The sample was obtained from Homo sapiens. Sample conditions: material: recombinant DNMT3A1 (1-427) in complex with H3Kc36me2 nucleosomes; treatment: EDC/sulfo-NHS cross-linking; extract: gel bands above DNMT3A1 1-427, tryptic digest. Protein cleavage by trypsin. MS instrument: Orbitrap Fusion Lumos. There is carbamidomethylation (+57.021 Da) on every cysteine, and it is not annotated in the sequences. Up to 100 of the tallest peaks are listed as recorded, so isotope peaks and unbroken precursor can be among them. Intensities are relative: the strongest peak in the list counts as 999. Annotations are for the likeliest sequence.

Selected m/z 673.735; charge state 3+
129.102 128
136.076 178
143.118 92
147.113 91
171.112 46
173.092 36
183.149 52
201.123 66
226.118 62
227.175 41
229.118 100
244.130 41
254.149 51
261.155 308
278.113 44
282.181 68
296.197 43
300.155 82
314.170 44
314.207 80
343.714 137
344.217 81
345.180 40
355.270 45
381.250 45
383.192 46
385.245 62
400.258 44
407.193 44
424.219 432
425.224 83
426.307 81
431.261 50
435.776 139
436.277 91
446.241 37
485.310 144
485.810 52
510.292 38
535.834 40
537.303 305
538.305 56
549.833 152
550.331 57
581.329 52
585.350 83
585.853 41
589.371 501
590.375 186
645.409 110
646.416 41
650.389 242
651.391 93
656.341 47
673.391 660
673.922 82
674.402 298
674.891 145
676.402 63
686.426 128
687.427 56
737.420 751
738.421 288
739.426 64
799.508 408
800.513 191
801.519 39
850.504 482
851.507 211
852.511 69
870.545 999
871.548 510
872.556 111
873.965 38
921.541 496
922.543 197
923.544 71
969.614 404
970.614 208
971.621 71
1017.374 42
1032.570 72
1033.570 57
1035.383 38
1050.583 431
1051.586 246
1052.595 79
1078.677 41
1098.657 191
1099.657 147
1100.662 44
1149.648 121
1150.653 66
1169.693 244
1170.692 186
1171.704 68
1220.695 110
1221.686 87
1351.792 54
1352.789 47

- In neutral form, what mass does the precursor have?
  It comes to 2018.183 Da, via (m/z − 1.00728) × 3.

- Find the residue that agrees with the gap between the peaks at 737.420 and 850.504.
  Gap 113.084: leucine or isoleucine (L/I), residue mass 113.084.

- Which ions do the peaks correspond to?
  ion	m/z
y1	147.11
y2	261.16
y3	424.22
y4	537.30
y5	650.39
y6	737.42
y7	850.50
y8	921.54
y9	1050.58
y10	1149.65
y11	1220.70
b3	355.27
b4	426.31
b5	589.37
b6	686.43
b6++	343.71
b7	799.51
b7++	400.26
b8	870.55
b8++	435.78
b9	969.61
b9++	485.31
b10	1098.66
b10++	549.83
b11	1169.69
b11++	585.35
y1-H2O	129.10
y2-NH3	244.13
y3-NH3	407.19
y9-H2O	1032.57
b13-H2O	1351.79
b13-H2O++	676.40
internal-AV-CO	143.12
internal-AV	171.11
internal-LS	201.12
internal-LI	227.18
internal-VE	229.12
internal-YN	278.11
internal-PIA	282.18
internal-LSL-H2O	296.20
internal-AVE	300.16
internal-EAL	314.17
internal-LSL	314.21
internal-PIAV	381.25
internal-ALSL	385.25
internal-PIAVE	510.29
internal-PIAVEA	581.33
Imm-Y	136.08
b6++ iso1	344.22
y3 iso1	425.22
b8++ iso1	436.28
b9++ iso1	485.81
y4 iso1	538.31
b10++ iso1	550.33
b11++ iso1	585.85
b5 iso1	590.38
y5 iso1	651.39
b6 iso1	687.43
y6 iso1	738.42
y6 iso2	739.43
b7 iso1	800.51
b7 iso2	801.52
y7 iso1	851.51
y7 iso2	852.51
b8 iso1	871.55
b8 iso2	872.56
y8 iso1	922.54
y8 iso2	923.54
b9 iso1	970.61
b9 iso2	971.62
y9-H2O iso1	1033.57
y9 iso1	1051.59
y9 iso2	1052.60
b10 iso1	1099.66
b10 iso2	1100.66
y10 iso1	1150.65
b11 iso1	1170.69
b11 iso2	1171.70
b13-H2O iso1	1352.79

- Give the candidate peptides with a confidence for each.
  KLIAYPIAVEALSLIYNK
Certainty: 0.99